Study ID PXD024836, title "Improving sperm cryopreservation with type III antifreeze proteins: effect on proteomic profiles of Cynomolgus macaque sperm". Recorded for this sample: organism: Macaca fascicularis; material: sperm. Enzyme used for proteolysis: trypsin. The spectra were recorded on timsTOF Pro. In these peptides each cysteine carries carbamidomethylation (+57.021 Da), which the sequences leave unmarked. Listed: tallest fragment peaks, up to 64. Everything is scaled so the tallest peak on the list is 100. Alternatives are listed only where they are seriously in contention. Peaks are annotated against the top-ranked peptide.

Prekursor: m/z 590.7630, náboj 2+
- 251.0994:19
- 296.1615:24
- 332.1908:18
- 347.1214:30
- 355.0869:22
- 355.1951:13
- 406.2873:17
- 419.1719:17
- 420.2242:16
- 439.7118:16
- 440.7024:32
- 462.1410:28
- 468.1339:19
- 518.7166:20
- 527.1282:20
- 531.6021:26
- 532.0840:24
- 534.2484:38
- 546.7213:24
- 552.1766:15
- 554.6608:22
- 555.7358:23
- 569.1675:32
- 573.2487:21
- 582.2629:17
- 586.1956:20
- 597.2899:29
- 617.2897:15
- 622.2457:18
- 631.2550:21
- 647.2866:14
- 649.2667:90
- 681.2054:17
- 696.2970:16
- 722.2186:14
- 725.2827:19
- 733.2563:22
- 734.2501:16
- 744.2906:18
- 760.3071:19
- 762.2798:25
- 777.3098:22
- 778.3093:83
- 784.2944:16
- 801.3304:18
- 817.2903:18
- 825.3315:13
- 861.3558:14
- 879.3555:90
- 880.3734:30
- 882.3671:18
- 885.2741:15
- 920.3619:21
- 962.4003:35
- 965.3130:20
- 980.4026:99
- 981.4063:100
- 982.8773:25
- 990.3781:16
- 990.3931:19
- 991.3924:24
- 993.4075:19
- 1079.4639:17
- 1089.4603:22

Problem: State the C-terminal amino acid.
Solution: It is lysine (K).

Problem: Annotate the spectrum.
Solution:
332.1908	y3
534.2484	y5
649.2667	y6
778.3093	y7
879.3555	y8
980.4026	y9
1079.4639	y10
647.2866	b6
631.2550	y6-H2O
760.3071	y7-H2O
861.3558	y8-H2O
962.4003	y9-H2O
744.2906	b7-H2O
582.2629	p-NH3 2+
981.4063	y9 isotope

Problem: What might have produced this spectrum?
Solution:
  TVTTEDDSGQK: firm

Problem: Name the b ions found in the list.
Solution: b6.

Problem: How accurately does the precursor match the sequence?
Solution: A theoretical m/z of 590.7700 puts the error at -11.9 ppm.